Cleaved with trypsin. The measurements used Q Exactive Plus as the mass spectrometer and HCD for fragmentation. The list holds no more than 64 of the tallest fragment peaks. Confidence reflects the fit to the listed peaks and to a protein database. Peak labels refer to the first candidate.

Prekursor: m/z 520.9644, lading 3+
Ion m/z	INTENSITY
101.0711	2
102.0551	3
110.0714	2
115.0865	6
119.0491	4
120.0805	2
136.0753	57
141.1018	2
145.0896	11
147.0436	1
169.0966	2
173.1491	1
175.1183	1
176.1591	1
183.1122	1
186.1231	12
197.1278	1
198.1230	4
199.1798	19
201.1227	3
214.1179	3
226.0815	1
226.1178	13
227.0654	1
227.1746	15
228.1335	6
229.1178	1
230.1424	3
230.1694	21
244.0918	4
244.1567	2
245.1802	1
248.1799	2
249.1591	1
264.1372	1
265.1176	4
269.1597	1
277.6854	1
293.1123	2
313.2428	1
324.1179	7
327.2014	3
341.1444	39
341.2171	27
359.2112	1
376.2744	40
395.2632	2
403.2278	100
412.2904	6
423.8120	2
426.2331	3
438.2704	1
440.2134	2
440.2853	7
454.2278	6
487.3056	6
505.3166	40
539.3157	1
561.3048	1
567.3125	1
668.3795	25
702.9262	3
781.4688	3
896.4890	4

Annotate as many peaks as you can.
376.2744 [y1], 505.3166 [y2], 668.3795 [y3], 781.4688 [y4], 896.4890 [y5], 561.3048 [y7²⁺], 227.1746 [b2], 341.2171 [b3], 440.2853 [b4], 487.3056 [y2-H2O], 244.1567 [y2-H2O²⁺], 199.1798 [a2], 412.2904 [a4], 186.1231 [int. NV-CO], 197.1278 [int. VP], 198.1230 [int. PQ-CO], 201.1227 [int. DL-CO], 214.1179 [int. NV], 226.1178 [int. PQ], 228.1335 [int. LN], 229.1178 [int. DL], 244.0918 [int. QD], 265.1176 [int. YE-CO], 293.1123 [int. YE], 327.2014 [int. LNV], 341.1444 [int. PQD], 440.2134 [int. VPQD], 454.2278 [int. PQDL], 101.0711 [imm(Q)], 102.0551 [imm(E)], 136.0753 [imm(Y)], 230.1694 [tag ion]

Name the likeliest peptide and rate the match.
* ILNVPQDLYEK[+229.1629]: high, 99%

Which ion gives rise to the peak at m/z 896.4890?
m/z 896.4890 is identified as y5, representing the last 5 residues (DLYEK), charge 1+.

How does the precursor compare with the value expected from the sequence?
The theoretical m/z is 520.9660, which gives an error of -3.1 ppm.

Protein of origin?
Acetyl-CoA carboxylase 1 (Acaca, Q5SWU9), residues 277 to 287.